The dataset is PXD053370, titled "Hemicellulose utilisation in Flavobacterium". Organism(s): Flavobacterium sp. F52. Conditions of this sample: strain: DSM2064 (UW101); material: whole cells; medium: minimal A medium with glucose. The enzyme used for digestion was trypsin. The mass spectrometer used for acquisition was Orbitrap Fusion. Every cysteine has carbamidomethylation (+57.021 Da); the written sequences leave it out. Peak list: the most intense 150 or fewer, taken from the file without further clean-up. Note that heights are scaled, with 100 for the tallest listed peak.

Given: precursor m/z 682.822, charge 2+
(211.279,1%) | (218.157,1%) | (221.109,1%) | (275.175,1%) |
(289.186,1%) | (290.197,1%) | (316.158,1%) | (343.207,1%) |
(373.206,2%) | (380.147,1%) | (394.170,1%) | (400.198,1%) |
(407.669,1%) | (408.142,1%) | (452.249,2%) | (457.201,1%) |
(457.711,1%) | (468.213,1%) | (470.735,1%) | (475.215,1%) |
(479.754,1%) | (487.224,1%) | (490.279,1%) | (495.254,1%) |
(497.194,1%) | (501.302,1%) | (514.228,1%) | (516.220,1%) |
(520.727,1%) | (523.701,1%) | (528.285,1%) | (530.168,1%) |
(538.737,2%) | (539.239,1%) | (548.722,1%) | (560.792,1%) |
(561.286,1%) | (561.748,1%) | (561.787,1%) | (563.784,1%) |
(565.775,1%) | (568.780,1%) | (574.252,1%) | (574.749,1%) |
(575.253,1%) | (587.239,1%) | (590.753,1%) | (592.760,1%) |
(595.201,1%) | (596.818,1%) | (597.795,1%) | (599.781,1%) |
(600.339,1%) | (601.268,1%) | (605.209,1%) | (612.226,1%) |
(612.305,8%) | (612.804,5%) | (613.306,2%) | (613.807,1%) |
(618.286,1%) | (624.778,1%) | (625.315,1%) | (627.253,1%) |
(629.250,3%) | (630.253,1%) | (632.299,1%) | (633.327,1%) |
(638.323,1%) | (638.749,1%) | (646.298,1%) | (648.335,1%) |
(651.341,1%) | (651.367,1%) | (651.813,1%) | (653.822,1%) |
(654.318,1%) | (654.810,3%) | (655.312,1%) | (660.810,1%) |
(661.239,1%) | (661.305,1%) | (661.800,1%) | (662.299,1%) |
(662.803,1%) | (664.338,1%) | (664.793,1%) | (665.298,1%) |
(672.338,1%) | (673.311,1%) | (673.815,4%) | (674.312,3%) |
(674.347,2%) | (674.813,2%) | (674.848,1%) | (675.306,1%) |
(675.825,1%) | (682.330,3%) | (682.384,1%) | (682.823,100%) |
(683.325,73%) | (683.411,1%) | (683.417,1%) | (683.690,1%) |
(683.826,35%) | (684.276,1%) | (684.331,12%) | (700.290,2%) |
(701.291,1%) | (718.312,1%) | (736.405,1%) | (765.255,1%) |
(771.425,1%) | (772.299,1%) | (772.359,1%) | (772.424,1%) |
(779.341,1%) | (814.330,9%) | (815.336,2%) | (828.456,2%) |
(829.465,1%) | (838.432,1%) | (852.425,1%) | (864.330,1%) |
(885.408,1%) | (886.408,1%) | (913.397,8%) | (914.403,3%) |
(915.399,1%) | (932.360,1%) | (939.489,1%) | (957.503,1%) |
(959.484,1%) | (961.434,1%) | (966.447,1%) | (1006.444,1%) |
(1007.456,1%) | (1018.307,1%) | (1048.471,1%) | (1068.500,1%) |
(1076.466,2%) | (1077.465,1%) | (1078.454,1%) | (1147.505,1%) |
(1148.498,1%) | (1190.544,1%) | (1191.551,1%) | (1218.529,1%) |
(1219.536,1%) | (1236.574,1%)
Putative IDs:
#1 [Delta:H(2)C(2)]-DRTDDANVYAAK [tentative, 40%]
Identified fragments: 682.823 [precursor(2+)] | 683.325 [precursor(2+)+i] | 814.330 [b7] | 612.305 [y11(2+)] | 913.397 [b8] | 612.804 [y11(2+)+i] | 673.815 [precursor-H2O(2+)] | 629.250 [b5] | 914.403 [b8+i] | 674.312 [precursor-H2O(2+)+i] | 452.249 [y4] | 613.306 [y11(2+)+2i] | 815.336 [b7+i] | 1076.466 [b9] | 700.290 [b6] | 674.813 [precursor-H2O(2+)+2i] | 538.737 [b9(2+)] | 885.408 [a8] | 736.405 [y7] | 1147.505 [b10] | 539.239 [b9(2+)+i] | 289.186 [y3] | 1077.465 [b9+i] | 457.201 [b8(2+)] | 407.669 [b7(2+)] | 514.228 [b4] | 574.252 [b10(2+)] | 574.749 [b10(2+)+i] | 613.807 [y11(2+)+3i] | 1048.471 [a9] | 915.399 [b8+2i] | 475.215 [y9-NH3(2+)] | 701.291 [b6+i] | 601.268 [b11-NH3(2+)] | 886.408 [a8+i] | 612.226 [b5-NH3] | 630.253 [b5+i] | 1219.536 [b11+i] | 1190.544 [a11] | 575.253 [b10(2+)+2i] | 966.447 [y9] | 1218.529 [b11] | 648.335 [y6-NH3] | 497.194 [b4-NH3] | 1191.551 [a11+i]